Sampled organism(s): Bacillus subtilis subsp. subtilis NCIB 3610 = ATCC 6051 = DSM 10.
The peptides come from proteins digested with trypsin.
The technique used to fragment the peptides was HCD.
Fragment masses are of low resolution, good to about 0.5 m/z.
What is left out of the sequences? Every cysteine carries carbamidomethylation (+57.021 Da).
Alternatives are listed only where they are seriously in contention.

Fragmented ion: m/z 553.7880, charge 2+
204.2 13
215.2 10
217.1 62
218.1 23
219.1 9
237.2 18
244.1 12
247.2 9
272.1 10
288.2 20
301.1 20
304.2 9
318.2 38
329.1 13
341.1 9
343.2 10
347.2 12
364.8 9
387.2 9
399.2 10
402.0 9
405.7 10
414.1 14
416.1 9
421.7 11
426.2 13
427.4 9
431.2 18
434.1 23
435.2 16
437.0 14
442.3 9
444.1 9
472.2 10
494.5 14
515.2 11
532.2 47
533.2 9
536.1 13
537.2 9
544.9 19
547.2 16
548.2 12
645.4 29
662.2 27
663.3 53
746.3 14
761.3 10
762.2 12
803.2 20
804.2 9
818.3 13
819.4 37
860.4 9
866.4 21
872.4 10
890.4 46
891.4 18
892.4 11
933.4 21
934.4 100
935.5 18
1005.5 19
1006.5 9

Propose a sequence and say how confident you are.
TDSGTITLNGK [very strong]

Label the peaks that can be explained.
* 204.2 = y_2
* 217.1 = b_2
* 301.1 = y_3-NH3
* 304.2 = b_3
* 318.2 = y_3
* 431.2 = y_4
* 444.1 = b_5-H2O
* 532.2 = y_5
* 533.2 = y_5 13C
* 544.9 = precursor-H2O 2+
* 645.4 = y_6
* 746.3 = y_7
* 890.4 = y_9
* 891.4 = y_9 13C
* 1005.5 = y_10
* 1006.5 = y_10 13C

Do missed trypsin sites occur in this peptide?
Count: 0.